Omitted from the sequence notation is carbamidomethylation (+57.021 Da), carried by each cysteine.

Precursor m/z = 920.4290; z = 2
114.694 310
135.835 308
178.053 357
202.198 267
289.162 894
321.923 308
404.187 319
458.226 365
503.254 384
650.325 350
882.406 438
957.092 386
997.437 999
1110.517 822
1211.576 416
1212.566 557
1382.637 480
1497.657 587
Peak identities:
mz,ion
289.162,y2 +NR
404.187,y3 +D
503.254,y4 +V
650.325,y5 +F
882.406,y7 +TM
997.437,y8 +D
1110.517,y9 +I
1211.576,y10 +T
1382.637,y12 +GN
1497.657,y13 +D
458.226,b5
Peptide call: IGTADGNTIDTMFVDNR (confidence 99%)
Modifications: none; Chemical formula: C76H122N22O29S; Explained intensity: 71%; Observed mass: 1838.843 Da; Order taken from the database: I1-A4, G6-N7, T11-M12, N16-R17

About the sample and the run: Enzyme used for proteolysis: trypsin. For these measurements the instrument was Q Exactive and fragmentation was done by HCD.